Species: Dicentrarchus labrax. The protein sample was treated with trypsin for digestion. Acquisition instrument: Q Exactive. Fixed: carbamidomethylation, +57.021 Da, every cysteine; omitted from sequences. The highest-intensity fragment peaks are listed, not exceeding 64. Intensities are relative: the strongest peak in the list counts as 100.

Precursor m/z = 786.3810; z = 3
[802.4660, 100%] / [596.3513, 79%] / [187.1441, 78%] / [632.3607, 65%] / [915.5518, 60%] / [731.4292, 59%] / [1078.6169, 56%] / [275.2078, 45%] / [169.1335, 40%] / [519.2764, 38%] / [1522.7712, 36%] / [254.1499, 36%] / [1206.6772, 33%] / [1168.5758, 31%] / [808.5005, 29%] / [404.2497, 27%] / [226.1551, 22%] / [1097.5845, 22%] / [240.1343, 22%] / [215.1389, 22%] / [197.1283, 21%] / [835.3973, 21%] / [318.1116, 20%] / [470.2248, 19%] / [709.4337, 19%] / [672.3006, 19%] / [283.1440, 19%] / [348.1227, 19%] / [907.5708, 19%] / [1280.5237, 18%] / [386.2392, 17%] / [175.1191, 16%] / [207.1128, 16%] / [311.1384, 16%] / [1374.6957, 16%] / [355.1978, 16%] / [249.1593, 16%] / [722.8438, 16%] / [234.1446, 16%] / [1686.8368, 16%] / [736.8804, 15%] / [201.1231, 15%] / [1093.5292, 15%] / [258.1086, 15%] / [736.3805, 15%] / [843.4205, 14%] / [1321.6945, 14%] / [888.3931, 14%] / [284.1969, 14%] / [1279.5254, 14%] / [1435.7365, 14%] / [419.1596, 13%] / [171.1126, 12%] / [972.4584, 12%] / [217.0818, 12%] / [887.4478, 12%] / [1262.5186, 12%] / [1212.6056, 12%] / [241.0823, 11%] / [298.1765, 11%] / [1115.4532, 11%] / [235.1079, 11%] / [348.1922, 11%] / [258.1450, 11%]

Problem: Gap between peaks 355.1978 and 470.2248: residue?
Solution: Delta = 115.0270; match: aspartate (D) (residue mass 115.0269).

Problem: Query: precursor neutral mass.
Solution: The calculation (m/z − 1.00728) × 3 returns 2356.121 Da.

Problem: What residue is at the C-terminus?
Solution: Lysine, symbol K.

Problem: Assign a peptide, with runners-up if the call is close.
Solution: GPVTDMAYSNDGAYLAVIDEKK 99%

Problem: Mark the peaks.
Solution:
275.2078,y2
404.2497,y3
519.2764,y4
632.3607,y5
731.4292,y6
802.4660,y7
915.5518,y8
1078.6169,y9
1206.6772,y11
1321.6945,y12
1435.7365,y13
1522.7712,y14
843.4205,y15^2
254.1499,b3
355.1978,b4
470.2248,b5
672.3006,b7
1279.5254,b13
386.2392,y3-18
1093.5292,y20-17^2
226.1551,a3
169.1335,int. PV-28
171.1126,int. AV
197.1283,int. PV
201.1231,int. VT
207.1128,int. AY-28
217.0818,int. TD
235.1079,int. AY
240.1343,int. EK-18
258.1450,int. EK
284.1969,int. LAV
298.1765,int. PVT
318.1116,int. DMA
348.1227,int. TDM
348.1922,int. AYL
419.1596,int. TDMA
1280.5237,b13+i

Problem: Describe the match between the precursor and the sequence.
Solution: Since the calculated m/z is 786.3825, the error works out to -1.9 ppm.

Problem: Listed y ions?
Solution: y2, y3, y4, y5, y6, y7, y8, y9, y11, y12, y13, y14 and y15.

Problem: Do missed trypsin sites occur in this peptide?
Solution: It contains 1, located after K21.

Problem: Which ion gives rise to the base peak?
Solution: Peak m/z 802.4660 -> y7: the last 7 residues (AVIDEKK), charge 1+.